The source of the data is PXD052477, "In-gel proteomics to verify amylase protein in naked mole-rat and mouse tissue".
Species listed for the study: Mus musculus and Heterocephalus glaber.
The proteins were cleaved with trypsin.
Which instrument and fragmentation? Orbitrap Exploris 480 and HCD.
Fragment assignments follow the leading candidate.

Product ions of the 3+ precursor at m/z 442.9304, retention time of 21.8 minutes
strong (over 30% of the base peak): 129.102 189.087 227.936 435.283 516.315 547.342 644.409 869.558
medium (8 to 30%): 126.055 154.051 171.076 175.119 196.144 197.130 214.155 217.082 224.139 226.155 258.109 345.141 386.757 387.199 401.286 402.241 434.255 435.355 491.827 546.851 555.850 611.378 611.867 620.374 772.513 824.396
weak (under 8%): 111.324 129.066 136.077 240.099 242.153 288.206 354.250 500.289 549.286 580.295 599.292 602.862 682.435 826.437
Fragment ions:
- 175.119: y1
- 189.087: a2
- 217.082: b2
- 226.155: internal PK
- 240.099: internal EQ-H2O
- 258.109: internal EQ
- 288.206: y2
- 345.141: b3
- 354.250: internal PKK
- 386.757: y6²⁺
- 401.286: y3
- 435.283: y7²⁺
- 491.827: y8²⁺
- 516.315: y4
- 546.851: y9-H2O²⁺
- 547.342: y9-NH3²⁺
- 555.850: y9²⁺
- 611.378: y10-H2O²⁺
- 611.867: y10-NH3²⁺
- 620.374: y10²⁺
- 644.409: y5
- 772.513: y6
- 869.558: y7
Sequences that fit: {"SEQLPKKDIIR": "confident, 99%"}
Monoisotopic mass: 1325.7667 Da
Error: +2.0 ppm
Share of listed intensity explained: 71%
Bonds covered: 10 of 10
Source protein: peptidylprolyl isomerase (Fkbp3, A0AAX6TET3)
Protein positions: 17-27
Protein's organism: Heterocephalus glaber